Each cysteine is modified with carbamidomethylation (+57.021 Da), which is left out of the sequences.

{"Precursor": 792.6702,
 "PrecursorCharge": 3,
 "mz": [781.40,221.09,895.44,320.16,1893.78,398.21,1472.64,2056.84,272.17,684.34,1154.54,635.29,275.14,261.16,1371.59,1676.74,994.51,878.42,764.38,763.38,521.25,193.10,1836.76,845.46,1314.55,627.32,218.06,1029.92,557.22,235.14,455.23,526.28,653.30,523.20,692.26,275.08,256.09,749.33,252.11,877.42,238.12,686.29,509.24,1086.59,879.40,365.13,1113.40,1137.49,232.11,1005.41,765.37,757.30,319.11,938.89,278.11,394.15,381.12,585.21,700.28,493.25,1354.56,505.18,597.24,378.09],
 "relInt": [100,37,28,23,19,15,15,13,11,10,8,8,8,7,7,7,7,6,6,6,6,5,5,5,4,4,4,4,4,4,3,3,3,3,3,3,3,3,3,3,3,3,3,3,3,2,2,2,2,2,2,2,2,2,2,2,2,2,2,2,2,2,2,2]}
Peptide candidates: {"YGVYGCGFTGCCVNPGTQHNK": "99%"}
Modifications: only the fixed ones; Calculated monoisotopic mass: 2374.9882 Da; Precursor error: +0.3 ppm; Bond coverage: 17 of 20; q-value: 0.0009; Protein: Uncharacterized protein (SMACR_03561, A0A8S9A7P5); Protein positions: 45-65; Measured neutral mass: 2374.989 Da
Annotated peaks:
ion	m/z
a2	193.10
GC internal	218.06
b2	221.09
HN internal	252.11
y2	261.16
GCG internal	275.08
TGC internal	319.11
b3	320.16
CGF internal	365.13
GCC internal	378.09
YGC internal	381.12
y3	398.21
y4-NH3	509.24
PGTQH internal	521.25
y4	526.28
y5	627.32
PGTQHN internal	635.29
y6	684.34
y18(3+)	686.29
b6	700.28
b7	757.30
y7-H2O	763.38
y7	781.40
y8-H2O	877.42
y8-NH3	878.42
y8	895.44
y17-NH3(2+)	938.89
y9	994.51
b9	1005.41
y10	1154.54
y12-NH3	1354.56
y12	1371.59
y13	1472.64
y15	1676.74
y16	1836.76
y17	1893.78
y18	2056.84

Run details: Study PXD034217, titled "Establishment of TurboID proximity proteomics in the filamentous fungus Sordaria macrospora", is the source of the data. Derived from Sordaria macrospora. Mycelium ground in liquid nitrogen, lysed, SDS-denatured; biotinylated proteins enriched on Strep-Tactin Sepharose, short SDS-PAGE, in-gel trypsin digest, C18 StageTips; nanoLC C18 50 cm, Q Exactive HF, HCD, label-free quantification (MaxQuant). Experimental condition: material: mycelium; medium: Sordaria Westergaard's medium with 50 nM biotin and 40 mg/L arginine; time: 4 days growth; treatment: biotin boost 10 µM, 30 min; extract: biotin affinity purification (Strep-Tactin). Proteins were cut into peptides with trypsin. Acquired on Q Exactive HF. Charge deconvolution was applied to those fragments whose charge was readable.